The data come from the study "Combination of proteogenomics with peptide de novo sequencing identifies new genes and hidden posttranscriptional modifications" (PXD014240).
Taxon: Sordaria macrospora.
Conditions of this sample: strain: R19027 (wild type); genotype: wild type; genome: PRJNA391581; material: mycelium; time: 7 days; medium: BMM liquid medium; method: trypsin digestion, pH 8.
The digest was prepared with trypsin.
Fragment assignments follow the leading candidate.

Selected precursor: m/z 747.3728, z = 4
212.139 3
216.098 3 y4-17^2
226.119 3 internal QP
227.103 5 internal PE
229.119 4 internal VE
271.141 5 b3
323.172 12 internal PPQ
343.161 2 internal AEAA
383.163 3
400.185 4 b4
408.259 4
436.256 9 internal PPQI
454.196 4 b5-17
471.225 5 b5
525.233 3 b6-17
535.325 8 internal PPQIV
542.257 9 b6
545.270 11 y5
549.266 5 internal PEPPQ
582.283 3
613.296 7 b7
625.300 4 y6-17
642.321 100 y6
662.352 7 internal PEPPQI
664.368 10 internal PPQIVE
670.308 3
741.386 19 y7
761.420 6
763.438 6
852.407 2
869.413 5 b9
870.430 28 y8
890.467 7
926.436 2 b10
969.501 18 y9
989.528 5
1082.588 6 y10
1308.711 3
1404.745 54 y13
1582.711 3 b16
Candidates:
1. AQAEAAAQQGSQSQPEPPQIVEVPPSGER | highly likely, 90%
Modified residues: none
Calculated monoisotopic mass: 2985.4428 Da
Error: +6.5 ppm
Share of listed intensity explained: 89%
Backbone bonds with an ion: 14 of 28
From protein: Uncharacterized protein (SMACR_02575, A0A8S8ZX49)
Organism: Sordaria macrospora
Neutral mass: 2985.462 Da